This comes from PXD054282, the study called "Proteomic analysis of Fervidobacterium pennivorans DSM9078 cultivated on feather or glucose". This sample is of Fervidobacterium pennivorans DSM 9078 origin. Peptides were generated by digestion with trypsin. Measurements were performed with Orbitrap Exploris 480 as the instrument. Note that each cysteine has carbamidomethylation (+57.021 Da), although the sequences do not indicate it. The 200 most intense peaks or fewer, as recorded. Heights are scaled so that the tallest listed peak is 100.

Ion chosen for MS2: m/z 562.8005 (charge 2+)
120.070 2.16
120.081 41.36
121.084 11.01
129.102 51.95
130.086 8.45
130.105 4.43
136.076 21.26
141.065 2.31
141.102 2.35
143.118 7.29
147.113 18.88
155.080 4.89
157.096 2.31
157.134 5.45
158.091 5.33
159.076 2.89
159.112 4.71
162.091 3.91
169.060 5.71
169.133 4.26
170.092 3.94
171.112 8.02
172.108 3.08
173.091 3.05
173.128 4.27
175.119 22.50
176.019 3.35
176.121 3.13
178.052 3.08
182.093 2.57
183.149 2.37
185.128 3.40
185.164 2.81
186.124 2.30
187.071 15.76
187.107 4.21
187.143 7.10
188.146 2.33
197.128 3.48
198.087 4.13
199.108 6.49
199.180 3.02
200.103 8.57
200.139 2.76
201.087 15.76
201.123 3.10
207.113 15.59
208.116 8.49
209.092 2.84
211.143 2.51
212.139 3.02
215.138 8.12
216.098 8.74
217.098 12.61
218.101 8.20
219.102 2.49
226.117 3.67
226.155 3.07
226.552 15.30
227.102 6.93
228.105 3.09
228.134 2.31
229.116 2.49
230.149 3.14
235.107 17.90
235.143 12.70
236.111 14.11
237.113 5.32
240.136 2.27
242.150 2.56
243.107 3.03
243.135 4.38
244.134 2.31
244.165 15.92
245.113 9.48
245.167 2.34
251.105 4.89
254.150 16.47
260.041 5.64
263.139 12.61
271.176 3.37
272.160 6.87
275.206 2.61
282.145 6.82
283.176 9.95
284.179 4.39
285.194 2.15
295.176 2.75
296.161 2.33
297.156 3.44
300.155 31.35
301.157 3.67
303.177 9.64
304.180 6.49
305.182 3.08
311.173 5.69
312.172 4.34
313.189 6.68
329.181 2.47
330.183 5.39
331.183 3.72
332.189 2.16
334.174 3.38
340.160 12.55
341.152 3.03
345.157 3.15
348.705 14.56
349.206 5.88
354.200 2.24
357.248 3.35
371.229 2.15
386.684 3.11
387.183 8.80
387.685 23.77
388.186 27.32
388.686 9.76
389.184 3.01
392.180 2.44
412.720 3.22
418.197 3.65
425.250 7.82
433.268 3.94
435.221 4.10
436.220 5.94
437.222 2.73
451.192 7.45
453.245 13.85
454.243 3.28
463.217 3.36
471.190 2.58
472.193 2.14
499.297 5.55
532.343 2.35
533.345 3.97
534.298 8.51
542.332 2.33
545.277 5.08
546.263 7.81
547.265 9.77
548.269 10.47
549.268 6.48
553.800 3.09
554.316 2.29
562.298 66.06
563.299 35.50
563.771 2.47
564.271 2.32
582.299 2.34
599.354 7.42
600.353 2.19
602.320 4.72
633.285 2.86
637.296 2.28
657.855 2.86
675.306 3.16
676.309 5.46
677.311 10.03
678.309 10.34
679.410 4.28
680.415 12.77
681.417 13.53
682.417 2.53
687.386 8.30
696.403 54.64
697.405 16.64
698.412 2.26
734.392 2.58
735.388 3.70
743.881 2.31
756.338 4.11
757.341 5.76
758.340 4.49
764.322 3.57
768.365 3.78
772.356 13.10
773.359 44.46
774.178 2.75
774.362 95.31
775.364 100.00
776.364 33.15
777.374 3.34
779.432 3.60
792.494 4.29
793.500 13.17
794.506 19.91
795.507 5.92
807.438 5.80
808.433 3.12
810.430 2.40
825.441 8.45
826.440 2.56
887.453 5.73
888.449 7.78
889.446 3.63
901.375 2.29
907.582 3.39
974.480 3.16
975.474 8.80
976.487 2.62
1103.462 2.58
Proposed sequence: EGIEPGGQLPK, high, 99%
Molecular formula: C49H81N13O17; Error: -0.8 ppm; From protein: Thioredoxin reductase (Ferpe_0870, H9UBU1); Protein positions: 38-48; Termini: one end was not made by the enzyme
Matched peaks:
  696.403 y7
  129.102 y1-H2O
  300.155 b3
  147.113 y1
  697.405 y7 M+1
  244.165 y2
  187.071 b2
  348.705 y7^2+
  130.086 y1-NH3
  825.441 y8
  599.354 y6
  272.160 a3
  282.145 b3-H2O
  349.206 y7^2+ M+1
  807.438 y8-H2O
  169.060 b2-H2O
  130.105 y1-H2O M+1
  301.157 b3 M+1
  357.248 y3
  553.800 precursor-H2O^2+
  226.155 y2-H2O
  159.076 a2
  826.440 y8 M+1
  245.167 y2 M+1
  542.332 y5
  698.412 y7 M+2
  600.353 y6 M+1